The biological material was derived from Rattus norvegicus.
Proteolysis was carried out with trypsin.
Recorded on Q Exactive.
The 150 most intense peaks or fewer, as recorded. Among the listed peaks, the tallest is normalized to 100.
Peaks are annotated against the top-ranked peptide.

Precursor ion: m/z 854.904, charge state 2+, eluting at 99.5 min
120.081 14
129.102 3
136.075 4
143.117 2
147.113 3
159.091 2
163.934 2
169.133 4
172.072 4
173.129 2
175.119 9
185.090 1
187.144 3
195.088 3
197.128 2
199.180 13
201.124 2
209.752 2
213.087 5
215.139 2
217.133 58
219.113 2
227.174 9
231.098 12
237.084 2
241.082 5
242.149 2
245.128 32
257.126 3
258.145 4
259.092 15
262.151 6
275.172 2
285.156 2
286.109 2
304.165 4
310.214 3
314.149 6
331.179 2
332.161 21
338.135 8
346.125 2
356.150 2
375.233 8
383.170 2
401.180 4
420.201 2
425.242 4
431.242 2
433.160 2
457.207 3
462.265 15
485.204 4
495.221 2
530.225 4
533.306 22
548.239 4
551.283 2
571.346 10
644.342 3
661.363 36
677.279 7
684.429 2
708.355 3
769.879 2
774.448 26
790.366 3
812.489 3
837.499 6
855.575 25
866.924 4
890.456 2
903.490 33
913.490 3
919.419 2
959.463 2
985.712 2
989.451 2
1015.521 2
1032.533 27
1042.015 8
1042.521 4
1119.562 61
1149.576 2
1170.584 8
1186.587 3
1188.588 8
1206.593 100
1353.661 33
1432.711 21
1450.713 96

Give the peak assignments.
120.081 is imm F, 173.129 is int. SL-CO, 175.119 is y1, 201.124 is int. SL, 231.098 is a2, 241.082 is b2-H2O, 242.149 is int. IQ, 245.128 is y2-NH3, 259.092 is b2, 262.151 is y2, 314.149 is int. PFS-H2O, 332.161 is int. PFS, 338.135 is b3-H2O, 346.125 is int. SEE, 356.150 is b3, 375.233 is y3, 433.160 is int. SSEE, 462.265 is y4, 485.204 is b4-H2O, 533.306 is y5, 548.239 is int. PFSSE, 551.283 is y10-H2O(2+), 644.342 is y6-NH3, 661.363 is y6, 677.279 is b6, 774.448 is y7, 903.490 is y8, 1032.533 is y9, 1119.562 is y10, 1188.588 is y11-H2O, 1206.593 is y11, 1353.661 is y12, 1432.711 is y13-H2O, 1450.713 is y13

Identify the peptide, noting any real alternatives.
EEPFSSEEIQASLSR (secure)

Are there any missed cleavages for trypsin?
It has none.

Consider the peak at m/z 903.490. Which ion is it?
The signal at m/z 903.490 corresponds to y8, namely the last 8 residues (EIQASLSR), charge 1+.